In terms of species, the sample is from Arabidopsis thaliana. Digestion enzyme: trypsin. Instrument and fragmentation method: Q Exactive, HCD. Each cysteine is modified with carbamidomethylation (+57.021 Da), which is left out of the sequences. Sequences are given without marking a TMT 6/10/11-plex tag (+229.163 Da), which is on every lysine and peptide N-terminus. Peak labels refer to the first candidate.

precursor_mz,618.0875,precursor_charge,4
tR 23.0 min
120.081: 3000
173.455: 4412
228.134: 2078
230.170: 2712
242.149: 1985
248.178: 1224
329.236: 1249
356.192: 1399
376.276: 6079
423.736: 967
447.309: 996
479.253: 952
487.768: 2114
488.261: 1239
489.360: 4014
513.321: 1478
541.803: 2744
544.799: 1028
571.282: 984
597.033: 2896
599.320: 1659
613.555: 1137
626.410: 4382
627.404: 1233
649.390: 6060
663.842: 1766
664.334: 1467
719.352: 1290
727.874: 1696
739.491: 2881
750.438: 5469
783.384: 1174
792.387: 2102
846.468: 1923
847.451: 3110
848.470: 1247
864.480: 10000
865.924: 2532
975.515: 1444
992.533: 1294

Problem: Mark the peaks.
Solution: 626.410 b4+ | 120.081 immonium F | 739.491 b5+ | 541.803 y8++ | 230.170 intact tag | 865.924 y13++ | 792.387 y12++ | 663.842 y10++ | 727.874 y11++ | 599.320 y9++ | 513.321 b3+ | 719.352 y11-NH3++ | 329.236 b1+ | 783.384 y12-H2O++

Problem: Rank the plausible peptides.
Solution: {"VPSIIFEQEDGQHGGNKR": "firm, 99%"}

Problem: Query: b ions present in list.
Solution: b1, b3, b4 and b5.

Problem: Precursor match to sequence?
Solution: Theoretical m/z = 618.0867, thus error = +1.3 ppm.